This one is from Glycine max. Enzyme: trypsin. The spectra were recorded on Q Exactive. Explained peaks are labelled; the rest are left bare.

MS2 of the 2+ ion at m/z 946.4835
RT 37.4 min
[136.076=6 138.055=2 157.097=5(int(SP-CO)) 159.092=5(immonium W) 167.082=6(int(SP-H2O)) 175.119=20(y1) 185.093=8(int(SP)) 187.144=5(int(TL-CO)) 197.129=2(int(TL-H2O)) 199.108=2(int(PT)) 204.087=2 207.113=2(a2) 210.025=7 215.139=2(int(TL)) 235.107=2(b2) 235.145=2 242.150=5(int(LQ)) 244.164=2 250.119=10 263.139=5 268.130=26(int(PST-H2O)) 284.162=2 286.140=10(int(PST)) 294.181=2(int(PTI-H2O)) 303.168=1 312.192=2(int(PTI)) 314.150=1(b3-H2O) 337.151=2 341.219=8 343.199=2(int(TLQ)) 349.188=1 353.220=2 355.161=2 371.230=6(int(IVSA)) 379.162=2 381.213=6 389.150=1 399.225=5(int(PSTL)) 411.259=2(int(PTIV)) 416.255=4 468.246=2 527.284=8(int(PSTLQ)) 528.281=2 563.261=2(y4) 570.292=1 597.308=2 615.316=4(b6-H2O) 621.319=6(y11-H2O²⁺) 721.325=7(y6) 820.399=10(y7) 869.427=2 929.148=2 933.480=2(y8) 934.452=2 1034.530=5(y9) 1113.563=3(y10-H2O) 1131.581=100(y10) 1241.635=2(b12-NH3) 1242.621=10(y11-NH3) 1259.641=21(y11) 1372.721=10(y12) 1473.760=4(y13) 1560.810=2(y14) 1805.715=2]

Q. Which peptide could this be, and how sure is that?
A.
  FSPSTLQPTIVSASWDR [very high]

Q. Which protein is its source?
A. Small ribosomal subunit protein RACK1 (Q39836), residues 157 to 173 (shared; other genes: 2).

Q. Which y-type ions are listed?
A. y1, y4, y6, y7, y8, y9, y10, y11, y12, y13 and y14.

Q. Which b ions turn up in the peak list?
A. b2.